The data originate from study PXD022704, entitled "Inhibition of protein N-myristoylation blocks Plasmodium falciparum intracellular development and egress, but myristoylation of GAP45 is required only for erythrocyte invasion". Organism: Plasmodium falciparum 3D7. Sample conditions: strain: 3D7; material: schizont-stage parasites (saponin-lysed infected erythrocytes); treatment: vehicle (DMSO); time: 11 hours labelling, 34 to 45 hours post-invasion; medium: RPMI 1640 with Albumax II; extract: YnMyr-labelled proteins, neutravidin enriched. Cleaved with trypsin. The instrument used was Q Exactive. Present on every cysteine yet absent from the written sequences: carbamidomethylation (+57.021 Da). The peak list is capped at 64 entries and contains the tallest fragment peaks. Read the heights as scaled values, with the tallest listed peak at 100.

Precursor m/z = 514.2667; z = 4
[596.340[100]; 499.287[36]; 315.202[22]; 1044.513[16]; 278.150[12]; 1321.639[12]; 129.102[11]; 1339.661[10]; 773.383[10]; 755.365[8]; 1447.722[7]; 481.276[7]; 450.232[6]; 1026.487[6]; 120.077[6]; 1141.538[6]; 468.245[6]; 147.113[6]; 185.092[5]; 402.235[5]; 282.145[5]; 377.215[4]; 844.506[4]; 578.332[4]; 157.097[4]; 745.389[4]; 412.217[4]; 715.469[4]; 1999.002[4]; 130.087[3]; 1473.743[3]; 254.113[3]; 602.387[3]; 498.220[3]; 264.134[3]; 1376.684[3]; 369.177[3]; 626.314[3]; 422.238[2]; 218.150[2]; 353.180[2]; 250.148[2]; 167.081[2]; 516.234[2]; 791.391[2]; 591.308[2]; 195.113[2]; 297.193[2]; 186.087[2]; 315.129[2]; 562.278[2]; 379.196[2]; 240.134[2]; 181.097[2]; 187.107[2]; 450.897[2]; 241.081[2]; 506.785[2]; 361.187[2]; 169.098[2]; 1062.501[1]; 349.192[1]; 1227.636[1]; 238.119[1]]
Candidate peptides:
  EEKEKFPSSPPTTPPSPAK, 99%
Modified residues: none | Mass error: +0.4 ppm | Bond coverage: 10 of 18 | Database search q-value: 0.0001 | Source protein: Merozoite surface protein 1 (MSP1, Q8I0U8) | Residues: 1468-1486 | Order not fixed by the main ion series: E1-E4, K5-F6, P7-S9, P10-T12
Ions assigned:
mz,ion
129.102,y1-H2O
130.087,y1-NH3
147.113,y1
169.098,internal-PA
185.092,b3-H2O 2+
195.113,internal-PP
218.150,y2
241.081,b2-H2O
250.148,y5 2+
264.134,internal-SPP-H2O
282.145,internal-SPP
297.193,y3-H2O
315.202,y3
349.192,y7 2+
353.180,internal-PSPA
369.177,b3-H2O
379.196,internal-PPSP
402.235,y4
450.232,internal-PPSPA
481.276,y5-H2O
498.220,b4-H2O
499.287,y5
516.234,b4
578.332,y6-H2O
596.340,y6
626.314,b5-H2O
773.383,b6-H2O
791.391,b6
1044.513,b9-H2O
1062.501,b9
1141.538,b10-H2O
1339.661,b12-H2O